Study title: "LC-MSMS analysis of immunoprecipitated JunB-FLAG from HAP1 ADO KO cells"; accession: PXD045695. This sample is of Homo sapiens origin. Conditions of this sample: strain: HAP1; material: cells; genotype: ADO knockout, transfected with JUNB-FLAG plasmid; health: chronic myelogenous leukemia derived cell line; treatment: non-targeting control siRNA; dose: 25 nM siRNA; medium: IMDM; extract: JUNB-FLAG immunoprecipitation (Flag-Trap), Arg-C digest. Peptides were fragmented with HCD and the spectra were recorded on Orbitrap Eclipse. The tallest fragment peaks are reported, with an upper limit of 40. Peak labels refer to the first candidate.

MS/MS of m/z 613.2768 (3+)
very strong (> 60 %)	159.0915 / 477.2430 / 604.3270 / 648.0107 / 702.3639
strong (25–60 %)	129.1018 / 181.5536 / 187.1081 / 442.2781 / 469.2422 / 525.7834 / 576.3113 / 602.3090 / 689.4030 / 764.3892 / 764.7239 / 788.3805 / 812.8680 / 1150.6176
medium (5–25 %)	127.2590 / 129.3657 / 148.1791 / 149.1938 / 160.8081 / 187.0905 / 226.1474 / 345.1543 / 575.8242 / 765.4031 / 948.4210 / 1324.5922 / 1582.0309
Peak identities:
- y_4, 442.2781
- y_5 +C[Carbamidomethyl], 602.3090
- y_6 +W, 788.3805
- y_7 +C[Carbamidomethyl], 948.4210
- a_2, 187.1081
- imm. W, 159.0915
Peptide: DVTAKGSC[Carbamidomethyl]AC[Carbamidomethyl]WC[Carbamidomethyl]PLGR
Reliability: strong, 90%
PTMs: carbamidomethylation on C8, carbamidomethylation on C10 and carbamidomethylation on C12
Chemical formula: C75H120N24O24S3
Monoisotopic mass: 1836.8069 Da
Precursor mass error: +0.9 ppm
Intensity explained: 24%
Backbone bonds with an ion: 4 of 15
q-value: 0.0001
Source protein: Protein unc-13 homolog B (UNC13B, O14795)
Protein positions: 1535-1550
Observed mass: 1836.809 Da
Stretches of unproven order: D1-A9, P13-R16